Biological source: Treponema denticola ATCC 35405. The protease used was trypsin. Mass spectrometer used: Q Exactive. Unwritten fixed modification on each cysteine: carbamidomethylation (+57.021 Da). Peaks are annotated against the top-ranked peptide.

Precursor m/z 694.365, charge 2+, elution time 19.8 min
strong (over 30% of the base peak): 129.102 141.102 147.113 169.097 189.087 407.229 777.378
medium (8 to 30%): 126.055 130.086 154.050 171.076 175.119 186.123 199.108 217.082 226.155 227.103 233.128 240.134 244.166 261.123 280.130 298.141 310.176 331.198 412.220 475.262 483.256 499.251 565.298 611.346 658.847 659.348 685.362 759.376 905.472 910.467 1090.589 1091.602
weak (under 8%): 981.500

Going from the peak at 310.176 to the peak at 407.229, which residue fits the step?
Observed 97.053, residue mass 97.053, matched to proline (P).

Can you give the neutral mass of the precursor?
It comes to 1386.715 Da, via (m/z − 1.00728) × 2.

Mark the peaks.
129.102 y1-H2O; 130.086 y1-NH3; 141.102 a2; 147.113 y1; 169.097 b2; 186.123 internal GK; 199.108 internal TP; 226.155 internal KP; 227.103 internal PE; 233.128 internal PY-CO; 261.123 internal PY; 280.130 b3-H2O; 298.141 b3; 310.176 y2; 407.229 y3; 412.220 b8(2+); 483.256 b5; 565.298 y5; 611.346 b6; 658.847 y12(2+); 659.348 y12(2+) M+1; 685.362 p-H2O(2+); 777.378 y7; 905.472 y8; 981.500 b10; 1090.589 y10; 1091.602 y10 M+1

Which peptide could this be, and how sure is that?
APEGKKPDGTPYK
Confidence in the match: 0.99

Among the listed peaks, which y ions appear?
y1, y2, y3, y5, y7, y8, y10 and y12.

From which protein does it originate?
Chemotaxis protein CheY (cheY, F7IVK6), residues 14 to 26.

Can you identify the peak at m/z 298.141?
m/z 298.141 = b3; the first 3 residues (APE), charge 1+.

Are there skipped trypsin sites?
1: after K5.